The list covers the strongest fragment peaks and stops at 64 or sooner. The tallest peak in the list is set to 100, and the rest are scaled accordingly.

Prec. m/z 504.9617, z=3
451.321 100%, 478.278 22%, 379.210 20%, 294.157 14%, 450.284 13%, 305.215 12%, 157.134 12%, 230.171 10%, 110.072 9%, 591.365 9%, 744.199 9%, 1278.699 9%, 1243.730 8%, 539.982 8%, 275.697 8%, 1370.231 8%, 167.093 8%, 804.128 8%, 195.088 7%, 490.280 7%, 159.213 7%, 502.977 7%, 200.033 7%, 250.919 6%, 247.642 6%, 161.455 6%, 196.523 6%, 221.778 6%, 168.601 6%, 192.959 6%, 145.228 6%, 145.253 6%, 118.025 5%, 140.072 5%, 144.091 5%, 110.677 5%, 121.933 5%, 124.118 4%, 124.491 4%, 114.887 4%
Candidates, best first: {"AIGHVIEEGGVK[TMTpro]": 0.85}
Elemental formula: C61[13C]7H114N16[15N]2O20
Calculated mass: 1511.8632 Da
Precursor error: +0.0 ppm
Share of listed intensity explained: 57%
Neutral mass: 1511.863 Da
Residues whose order the peaks leave open: A1-H4, E7-G10
Annotated peaks:
  451.321 y1
  275.697 y2^2+
  379.210 b4
  478.278 b5
  591.365 b6
  157.134 a2
  450.284 a5
  167.093 int(GH-28)
  195.088 int(GH)
  294.157 int(GHV)
  110.072 immonium H
  305.215 cleaved tag

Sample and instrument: The sample was obtained from Mus musculus. Conditions of this sample: strain: Ts65Dn x B6C3F1 offspring; material: cerebral cortex synaptic fraction; extract: Triton-insoluble synaptic fraction. The sample was digested using trypsin. The instrument in this experiment was Orbitrap Fusion.